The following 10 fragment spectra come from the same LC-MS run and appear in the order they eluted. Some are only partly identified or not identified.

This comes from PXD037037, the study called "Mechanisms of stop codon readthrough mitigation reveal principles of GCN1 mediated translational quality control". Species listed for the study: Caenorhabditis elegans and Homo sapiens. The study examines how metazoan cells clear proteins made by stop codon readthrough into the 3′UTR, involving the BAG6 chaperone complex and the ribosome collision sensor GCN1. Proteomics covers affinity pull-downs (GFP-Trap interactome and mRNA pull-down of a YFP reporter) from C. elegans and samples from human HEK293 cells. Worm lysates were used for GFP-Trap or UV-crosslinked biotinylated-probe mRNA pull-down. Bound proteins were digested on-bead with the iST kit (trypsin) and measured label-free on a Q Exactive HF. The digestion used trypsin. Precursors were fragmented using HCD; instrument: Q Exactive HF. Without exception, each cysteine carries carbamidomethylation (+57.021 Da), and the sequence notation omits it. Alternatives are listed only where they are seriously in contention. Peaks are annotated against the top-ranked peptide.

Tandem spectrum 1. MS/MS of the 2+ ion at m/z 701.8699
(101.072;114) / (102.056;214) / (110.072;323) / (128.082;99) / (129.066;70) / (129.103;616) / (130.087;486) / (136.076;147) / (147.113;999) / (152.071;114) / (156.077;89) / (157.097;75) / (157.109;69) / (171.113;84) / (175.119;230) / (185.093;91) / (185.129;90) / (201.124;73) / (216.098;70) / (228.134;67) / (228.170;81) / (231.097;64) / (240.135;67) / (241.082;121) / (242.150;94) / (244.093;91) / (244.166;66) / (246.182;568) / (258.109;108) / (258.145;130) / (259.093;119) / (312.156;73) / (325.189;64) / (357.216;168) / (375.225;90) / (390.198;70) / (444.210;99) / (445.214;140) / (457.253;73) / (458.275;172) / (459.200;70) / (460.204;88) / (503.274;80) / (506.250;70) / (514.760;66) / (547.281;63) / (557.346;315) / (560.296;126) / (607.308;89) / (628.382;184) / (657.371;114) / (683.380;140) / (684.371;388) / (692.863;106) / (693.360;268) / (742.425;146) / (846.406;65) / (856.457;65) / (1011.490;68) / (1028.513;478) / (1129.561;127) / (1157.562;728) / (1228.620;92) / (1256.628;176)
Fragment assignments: 102.056 imm. E, 129.103 y1-18, 130.087 y1-17, 147.113 y1, 171.113 internal VA, 201.124 internal TV, 228.170 y2-18, 246.182 y2, 357.216 y3-18, 375.225 y3, 457.253 b9^2+, 458.275 b4, 506.250 b10-17^2+, 514.760 b10^2+, 547.281 y5, 557.346 b5, 628.382 b6, 692.863 prec-18^2+, 693.360 prec-17^2+, 742.425 b7, 846.406 y8, 856.457 b8, 1011.490 b10-17, 1028.513 b10, 1129.561 a11, 1157.562 b11, 1228.620 y12-18, 1256.628 b12
Proposed peptide: RTTVVANNGDEVK, confident, 99%

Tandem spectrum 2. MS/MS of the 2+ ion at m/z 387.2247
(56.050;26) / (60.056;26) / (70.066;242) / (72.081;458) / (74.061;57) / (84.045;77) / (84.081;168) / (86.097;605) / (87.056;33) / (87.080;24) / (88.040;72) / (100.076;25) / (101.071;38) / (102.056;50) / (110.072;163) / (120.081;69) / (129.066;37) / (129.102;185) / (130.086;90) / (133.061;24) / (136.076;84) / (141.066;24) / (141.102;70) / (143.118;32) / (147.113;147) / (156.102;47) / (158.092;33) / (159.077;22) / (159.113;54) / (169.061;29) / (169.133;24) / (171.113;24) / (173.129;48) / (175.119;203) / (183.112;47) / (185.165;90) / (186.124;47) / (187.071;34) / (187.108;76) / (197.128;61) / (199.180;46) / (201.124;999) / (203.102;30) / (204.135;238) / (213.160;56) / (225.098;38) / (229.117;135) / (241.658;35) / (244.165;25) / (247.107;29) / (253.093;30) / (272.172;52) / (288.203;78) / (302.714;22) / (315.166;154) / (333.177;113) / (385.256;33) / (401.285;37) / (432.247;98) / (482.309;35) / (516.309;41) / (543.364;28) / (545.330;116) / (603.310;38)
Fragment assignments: 72.081 imm. V, 84.045 imm. E-18, 84.081 imm. K-17, 86.097 imm. L/I, 88.040 a1, 102.056 imm. E, 129.102 y1-18, 130.086 y1-17, 147.113 y1, 159.077 internal EG-28, 169.061 internal EG-18, 185.165 internal IV-28, 186.124 y2-18, 187.071 internal EG, 187.108 y2-17, 201.124 a2, 204.135 y2, 213.160 internal IV, 229.117 b2, 315.166 y3-18, 333.177 y3, 432.247 y4, 545.330 y5
Proposed peptide: DIIVEGK, leaning, 70%; else VELVEGK, doubtful, 15%
More than one peptide fits the precursor and some of the fragments.

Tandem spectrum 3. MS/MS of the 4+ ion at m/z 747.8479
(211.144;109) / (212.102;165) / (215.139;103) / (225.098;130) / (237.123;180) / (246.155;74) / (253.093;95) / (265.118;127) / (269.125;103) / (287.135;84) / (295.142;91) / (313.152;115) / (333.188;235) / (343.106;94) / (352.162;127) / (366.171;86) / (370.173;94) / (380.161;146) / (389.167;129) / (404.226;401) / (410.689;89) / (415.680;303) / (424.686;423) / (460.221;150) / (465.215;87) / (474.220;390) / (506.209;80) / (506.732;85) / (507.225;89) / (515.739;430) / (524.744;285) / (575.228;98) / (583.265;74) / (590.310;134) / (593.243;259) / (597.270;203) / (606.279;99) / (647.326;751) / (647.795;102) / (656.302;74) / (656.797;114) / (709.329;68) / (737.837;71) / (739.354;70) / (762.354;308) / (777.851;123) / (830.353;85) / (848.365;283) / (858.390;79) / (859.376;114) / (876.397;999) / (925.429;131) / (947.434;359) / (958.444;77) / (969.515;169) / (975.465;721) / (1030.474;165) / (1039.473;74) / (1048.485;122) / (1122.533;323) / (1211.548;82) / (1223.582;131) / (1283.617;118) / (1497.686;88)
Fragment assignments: 212.102 internal PN, 225.098 internal HS, 237.123 internal TY-28, 246.155 y2, 265.118 internal TY, 269.125 internal GPN, 287.135 internal TGQ, 295.142 internal PNT-18, 313.152 internal PNT, 333.188 y3, 370.173 internal GPNT, 380.161 b8-18^2+, 389.167 b8^2+, 404.226 y4, 415.680 b9-18^2+, 424.686 b9^2+, 460.221 internal PNTF, 465.215 b10-18^2+, 474.220 b10^2+, 506.209 b5, 515.739 b11-18^2+, 524.744 b11^2+, 575.228 b6-18, 590.310 y5, 593.243 b6, 597.270 b12-18^2+, 606.279 b12^2+, 647.326 y6, 647.795 b13-18^2+, 656.797 b13^2+, 709.329 y13-17^2+, 737.837 y14-17^2+, 762.354 y7, 777.851 b16^2+, 830.353 b9-18, 848.365 b9, 858.390 y8-18, 859.376 y8-17, 876.397 y8, 947.434 b10, 958.444 y9-17, 975.465 y9, 1030.474 b11-18, 1048.485 b11, 1122.533 y10, 1211.548 b12, 1223.582 y11, 1497.686 b15
Proposed peptide: GHSSHSPSAVTYTGQGPNTFVNDGWASAR, confident, 99%

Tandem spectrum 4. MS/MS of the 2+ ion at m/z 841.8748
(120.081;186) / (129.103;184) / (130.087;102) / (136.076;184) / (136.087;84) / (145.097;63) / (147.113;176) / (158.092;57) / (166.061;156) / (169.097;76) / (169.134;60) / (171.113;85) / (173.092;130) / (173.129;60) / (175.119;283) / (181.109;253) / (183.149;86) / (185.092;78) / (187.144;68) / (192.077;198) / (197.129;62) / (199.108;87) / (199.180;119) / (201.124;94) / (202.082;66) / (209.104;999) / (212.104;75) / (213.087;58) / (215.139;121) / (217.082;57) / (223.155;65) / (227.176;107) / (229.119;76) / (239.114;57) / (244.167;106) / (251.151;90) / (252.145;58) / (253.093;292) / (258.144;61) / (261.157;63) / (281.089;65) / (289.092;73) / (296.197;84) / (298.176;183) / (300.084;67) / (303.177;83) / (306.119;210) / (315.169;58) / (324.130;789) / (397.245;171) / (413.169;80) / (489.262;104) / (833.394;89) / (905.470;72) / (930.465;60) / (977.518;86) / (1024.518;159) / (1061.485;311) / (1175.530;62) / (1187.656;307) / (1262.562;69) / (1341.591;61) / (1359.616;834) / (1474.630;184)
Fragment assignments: 120.081 imm. F, 136.076 imm. Y, 158.092 y1-17, 175.119 y1, 181.109 a2, 185.092 internal PS, 202.082 internal SN, 209.104 b2, 212.104 internal NP, 213.087 internal DP, 253.093 internal HD, 306.119 b3-18, 324.130 b3, 833.394 y6, 1061.485 y8, 1175.530 y9, 1262.562 y10, 1359.616 y11, 1474.630 y12
Proposed peptide: AHDPSNPMYNFSFR, confident, 99%

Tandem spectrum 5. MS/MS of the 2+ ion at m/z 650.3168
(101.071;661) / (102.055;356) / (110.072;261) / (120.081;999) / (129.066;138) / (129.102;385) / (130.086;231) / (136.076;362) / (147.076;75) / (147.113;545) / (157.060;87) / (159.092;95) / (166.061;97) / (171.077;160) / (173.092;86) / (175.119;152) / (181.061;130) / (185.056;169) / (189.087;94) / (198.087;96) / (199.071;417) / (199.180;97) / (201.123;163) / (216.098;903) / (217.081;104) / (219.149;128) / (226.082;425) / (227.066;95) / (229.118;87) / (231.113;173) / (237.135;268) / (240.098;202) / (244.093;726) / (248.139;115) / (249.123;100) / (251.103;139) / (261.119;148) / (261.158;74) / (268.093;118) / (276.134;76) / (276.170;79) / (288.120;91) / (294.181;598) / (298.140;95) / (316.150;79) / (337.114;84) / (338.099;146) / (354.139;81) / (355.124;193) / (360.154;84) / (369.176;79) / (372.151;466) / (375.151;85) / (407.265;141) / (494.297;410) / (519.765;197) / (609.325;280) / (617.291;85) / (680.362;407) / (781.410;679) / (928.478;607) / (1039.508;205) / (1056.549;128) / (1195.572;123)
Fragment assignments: 101.071 imm. Q, 102.055 imm. E, 120.081 imm. F, 129.102 y1-18, 130.086 y1-17, 147.113 y1, 173.092 internal TA, 201.123 internal SL, 216.098 a2, 226.082 b2-18, 227.066 b2-17, 231.113 internal FT-18, 244.093 b2, 248.139 internal QF-28, 249.123 internal FT, 261.158 internal LF, 276.134 internal QF, 276.170 y2-18, 288.120 internal TAD, 294.181 y2, 298.140 internal DSL-18, 316.150 internal DSL, 354.139 b3-18, 355.124 b3-17, 372.151 b3, 375.151 internal TADS, 407.265 y3, 494.297 y4, 519.765 y9-18^2+, 609.325 y5, 680.362 y6, 781.410 y7, 928.478 y8, 1039.508 y9-17
Proposed peptide: NEQFTADSLFK, confident, 99%

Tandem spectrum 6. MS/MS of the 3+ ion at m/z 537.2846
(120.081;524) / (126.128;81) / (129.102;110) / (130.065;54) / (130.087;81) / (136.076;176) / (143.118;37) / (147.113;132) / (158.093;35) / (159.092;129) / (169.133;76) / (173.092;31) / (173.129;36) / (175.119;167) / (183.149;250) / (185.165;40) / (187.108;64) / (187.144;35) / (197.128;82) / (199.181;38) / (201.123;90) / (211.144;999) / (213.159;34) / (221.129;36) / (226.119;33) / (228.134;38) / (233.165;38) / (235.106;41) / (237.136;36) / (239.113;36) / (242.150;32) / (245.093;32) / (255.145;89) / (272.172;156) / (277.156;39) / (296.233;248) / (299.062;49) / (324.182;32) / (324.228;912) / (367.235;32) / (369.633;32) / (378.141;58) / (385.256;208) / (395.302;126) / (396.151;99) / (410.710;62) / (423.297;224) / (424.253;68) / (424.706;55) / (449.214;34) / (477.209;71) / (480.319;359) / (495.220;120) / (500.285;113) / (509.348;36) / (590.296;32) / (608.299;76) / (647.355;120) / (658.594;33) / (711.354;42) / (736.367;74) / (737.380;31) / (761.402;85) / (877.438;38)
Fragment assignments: 120.081 imm. F, 158.093 y1-17, 175.119 y1, 239.113 b4-18^2+, 255.145 y2-17, 272.172 y2, 324.182 y5^2+, 378.141 b3-18, 385.256 y3, 396.151 b3, 477.209 b4-18, 495.220 b4, 500.285 y4, 590.296 b5-18, 608.299 b5, 647.355 y5, 736.367 b6, 761.402 y6
Proposed peptide: EEHVLQLNFDIPR, confident, 99%

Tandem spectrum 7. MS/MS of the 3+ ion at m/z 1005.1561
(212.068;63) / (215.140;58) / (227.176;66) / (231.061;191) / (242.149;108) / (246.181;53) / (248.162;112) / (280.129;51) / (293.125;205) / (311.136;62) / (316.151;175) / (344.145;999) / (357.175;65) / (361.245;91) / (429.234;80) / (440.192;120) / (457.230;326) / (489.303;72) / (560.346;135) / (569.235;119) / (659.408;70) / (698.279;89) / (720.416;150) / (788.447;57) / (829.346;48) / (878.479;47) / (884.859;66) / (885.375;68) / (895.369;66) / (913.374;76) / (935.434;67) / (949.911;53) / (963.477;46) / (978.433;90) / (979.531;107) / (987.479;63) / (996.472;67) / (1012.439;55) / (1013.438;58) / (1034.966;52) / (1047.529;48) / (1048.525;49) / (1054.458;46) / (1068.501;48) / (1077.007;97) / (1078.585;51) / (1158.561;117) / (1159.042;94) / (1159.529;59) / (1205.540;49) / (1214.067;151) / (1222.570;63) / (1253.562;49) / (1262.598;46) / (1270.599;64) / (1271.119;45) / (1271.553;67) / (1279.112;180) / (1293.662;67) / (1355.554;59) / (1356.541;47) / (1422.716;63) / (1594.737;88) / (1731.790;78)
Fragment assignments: 215.140 internal IT, 227.176 internal LI, 231.061 b2, 242.149 internal IQ, 248.162 y2, 316.151 a3, 344.145 b3, 357.175 internal QEV, 361.245 y3, 429.234 a4, 457.230 b4, 489.303 y4, 560.346 y5, 659.408 y6, 788.447 y7, 1068.501 y19-17^2+, 1077.007 y19^2+, 1158.561 y20^2+, 1214.067 y21-17^2+, 1222.570 y21^2+, 1270.599 y22-17^2+, 1279.112 y22^2+, 1594.737 y14, 1731.790 y15
Proposed peptide: DDLIIQYGNLHHGNFNDMQEVAQITK, confident, 99%

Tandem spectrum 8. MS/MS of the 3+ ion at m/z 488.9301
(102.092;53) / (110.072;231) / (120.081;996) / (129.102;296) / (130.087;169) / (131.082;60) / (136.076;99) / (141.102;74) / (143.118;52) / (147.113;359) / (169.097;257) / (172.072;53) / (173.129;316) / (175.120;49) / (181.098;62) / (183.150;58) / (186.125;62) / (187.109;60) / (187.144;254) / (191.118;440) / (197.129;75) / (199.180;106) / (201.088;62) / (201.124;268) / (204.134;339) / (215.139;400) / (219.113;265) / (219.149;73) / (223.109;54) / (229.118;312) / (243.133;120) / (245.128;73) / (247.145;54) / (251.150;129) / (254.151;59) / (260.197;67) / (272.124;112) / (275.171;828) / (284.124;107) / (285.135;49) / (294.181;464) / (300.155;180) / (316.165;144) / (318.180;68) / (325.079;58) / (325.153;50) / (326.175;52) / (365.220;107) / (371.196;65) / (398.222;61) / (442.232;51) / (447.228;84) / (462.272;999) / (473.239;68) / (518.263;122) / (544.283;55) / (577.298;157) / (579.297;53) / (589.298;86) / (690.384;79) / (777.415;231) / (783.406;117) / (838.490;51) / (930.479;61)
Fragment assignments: 120.081 imm. F, 129.102 y1-18, 130.087 y1-17, 141.102 internal PA-28, 147.113 y1, 169.097 internal PA, 173.129 internal SL-28, 187.109 internal VS, 191.118 a2, 201.088 internal EA, 201.124 internal SL, 219.113 b2, 219.149 internal FV-28, 229.118 internal VE, 247.145 internal FV, 272.124 internal EAA, 284.124 internal DPA, 294.181 y2, 300.155 internal VEA, 316.165 internal PAF, 318.180 b3, 365.220 y3, 371.196 internal VEAA, 447.228 b4, 462.272 y4, 518.263 b5, 577.298 y5, 589.298 b6, 690.384 y6, 777.415 y7
Proposed peptide: AFVEAAVSLDPAFK, confident, 99%

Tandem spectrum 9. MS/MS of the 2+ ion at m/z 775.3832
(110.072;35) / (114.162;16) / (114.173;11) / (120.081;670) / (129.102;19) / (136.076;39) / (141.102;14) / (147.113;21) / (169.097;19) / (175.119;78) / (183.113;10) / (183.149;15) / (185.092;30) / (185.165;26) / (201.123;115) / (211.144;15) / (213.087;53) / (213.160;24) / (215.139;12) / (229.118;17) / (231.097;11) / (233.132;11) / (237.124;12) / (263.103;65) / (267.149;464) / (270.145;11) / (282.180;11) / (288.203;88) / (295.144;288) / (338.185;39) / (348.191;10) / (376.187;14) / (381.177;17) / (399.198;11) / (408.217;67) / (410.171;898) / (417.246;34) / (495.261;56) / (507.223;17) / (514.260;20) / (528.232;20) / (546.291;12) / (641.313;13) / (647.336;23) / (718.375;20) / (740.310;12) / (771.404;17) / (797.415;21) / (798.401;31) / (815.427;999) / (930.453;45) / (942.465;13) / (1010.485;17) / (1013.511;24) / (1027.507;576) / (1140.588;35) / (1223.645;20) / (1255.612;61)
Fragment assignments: 120.081 imm. F, 141.102 internal PA-28, 169.097 internal PA, 175.119 y1, 183.149 internal IP-28, 185.092 internal PD-28, 201.123 internal DI-28, 211.144 internal IP, 213.087 internal PD, 229.118 internal DI, 231.097 internal TE, 263.103 internal FD, 267.149 a2, 270.145 internal PAT, 288.203 y2, 295.144 b2, 376.187 internal FDI, 381.177 internal PDPA, 408.217 y7^2+, 410.171 b3, 417.246 y3, 514.260 y9^2+, 528.232 internal PATEE, 546.291 y4, 641.313 internal PATEEI, 647.336 y5, 718.375 y6, 797.415 y7-18, 798.401 y7-17, 815.427 y7, 930.453 y8, 1010.485 y9-17, 1027.507 y9, 1140.588 y10, 1255.612 y11
Proposed peptide: FFDIPDPATEEIR, confident, 99%

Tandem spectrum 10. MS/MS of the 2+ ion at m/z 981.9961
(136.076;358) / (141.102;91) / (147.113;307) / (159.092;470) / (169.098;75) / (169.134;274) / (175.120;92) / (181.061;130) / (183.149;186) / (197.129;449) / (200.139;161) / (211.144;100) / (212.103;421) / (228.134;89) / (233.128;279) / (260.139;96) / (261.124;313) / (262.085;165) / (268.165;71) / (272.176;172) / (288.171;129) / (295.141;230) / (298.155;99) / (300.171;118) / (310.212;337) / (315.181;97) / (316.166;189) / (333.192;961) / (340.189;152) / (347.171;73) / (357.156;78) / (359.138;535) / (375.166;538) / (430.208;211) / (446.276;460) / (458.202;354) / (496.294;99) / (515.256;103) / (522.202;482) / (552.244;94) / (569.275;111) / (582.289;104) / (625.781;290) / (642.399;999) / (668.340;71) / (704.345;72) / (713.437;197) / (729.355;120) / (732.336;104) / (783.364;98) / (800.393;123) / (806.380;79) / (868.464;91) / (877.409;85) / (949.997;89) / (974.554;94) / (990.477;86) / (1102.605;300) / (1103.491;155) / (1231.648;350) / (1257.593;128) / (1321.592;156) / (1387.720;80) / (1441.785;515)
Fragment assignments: 136.076 imm. Y, 141.102 internal AP-28, 147.113 y1, 159.092 imm. W, 169.098 internal AP, 169.134 internal PV-28, 183.149 internal PI-28, 197.129 internal PV, 211.144 internal PI, 212.103 internal PN, 233.128 a2, 261.124 b2, 262.085 internal NM[+15.9949], 268.165 internal APV, 272.176 internal LW-28, 300.171 internal LW, 310.212 internal PVL, 315.181 y2-18, 316.166 y2-17, 333.192 y2, 340.189 internal PIE, 347.171 a3, 357.156 b3-18, 359.138 internal PNM[+15.9949], 375.166 b3, 430.208 internal NFAP, 446.276 y3, 458.202 b4-64, 496.294 internal PVLW, 522.202 b4, 569.275 internal PNM[+15.9949]PI, 582.289 internal PIEGAN, 642.399 y5, 668.340 b6-64, 704.345 a6, 713.437 y6, 732.336 b6, 949.997 prec-64^2+, 974.554 y8, 1102.605 y10, 1103.491 b10, 1231.648 y11, 1257.593 b12-64, 1321.592 b12, 1441.785 y13
Proposed peptide: YPNM[+15.9949]PIEGANFAPVLWK, confident, 99%